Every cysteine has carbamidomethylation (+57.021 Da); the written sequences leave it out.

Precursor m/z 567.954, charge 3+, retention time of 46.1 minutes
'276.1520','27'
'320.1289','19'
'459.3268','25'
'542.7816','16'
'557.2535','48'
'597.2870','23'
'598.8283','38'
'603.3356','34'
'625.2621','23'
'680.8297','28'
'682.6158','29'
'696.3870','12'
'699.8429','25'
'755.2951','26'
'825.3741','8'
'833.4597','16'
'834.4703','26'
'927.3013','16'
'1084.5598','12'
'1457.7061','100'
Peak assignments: 276.1520 y(2), 598.8283 y(10)^2, 833.4597 y(7), 1457.7061 y(12)
Sequences that fit:
1. MICTIYSHHLGLEK | fairly high
Modified residues: only the fixed ones | Molecular formula: C75H120N20O21S2 | Intensity explained: 33% | From protein: DUF4272 domain-containing protein (Fjoh_4073, A5FCI8) | Taxon: Flavobacterium johnsoniae | Precursor neutral mass: 1700.840 Da | Order not fixed by the main ion series: M1-I2, C3-T4, I5-S7, H8-L12, E13-K14

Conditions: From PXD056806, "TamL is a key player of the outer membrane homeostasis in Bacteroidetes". Organism of origin: Flavobacterium johnsoniae. Experimental condition: medium: CYE medium. Proteins were cut into peptides with trypsin. The spectra were recorded on timsTOF Pro.